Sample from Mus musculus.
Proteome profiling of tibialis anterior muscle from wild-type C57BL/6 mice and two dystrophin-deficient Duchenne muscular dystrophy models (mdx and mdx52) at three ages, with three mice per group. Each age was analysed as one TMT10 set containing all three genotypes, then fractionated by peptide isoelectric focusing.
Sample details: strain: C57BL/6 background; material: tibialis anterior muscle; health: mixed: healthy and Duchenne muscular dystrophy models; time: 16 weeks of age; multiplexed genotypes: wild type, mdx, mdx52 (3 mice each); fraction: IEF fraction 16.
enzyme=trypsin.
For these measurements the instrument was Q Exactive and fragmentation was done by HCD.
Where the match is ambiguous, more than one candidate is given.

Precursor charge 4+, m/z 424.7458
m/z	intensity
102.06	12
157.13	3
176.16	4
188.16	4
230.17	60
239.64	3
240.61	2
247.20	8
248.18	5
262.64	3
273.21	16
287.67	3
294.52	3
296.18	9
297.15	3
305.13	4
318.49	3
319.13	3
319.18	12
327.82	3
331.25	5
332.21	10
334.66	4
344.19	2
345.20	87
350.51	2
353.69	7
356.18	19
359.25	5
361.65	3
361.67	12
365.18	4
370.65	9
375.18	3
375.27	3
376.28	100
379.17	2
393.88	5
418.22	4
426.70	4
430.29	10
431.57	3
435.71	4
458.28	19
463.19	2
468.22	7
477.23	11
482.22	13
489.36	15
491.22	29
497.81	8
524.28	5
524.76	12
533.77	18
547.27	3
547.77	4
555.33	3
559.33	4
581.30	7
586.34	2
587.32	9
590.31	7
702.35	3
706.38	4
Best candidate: none found
Neutral mass: 1694.954 Da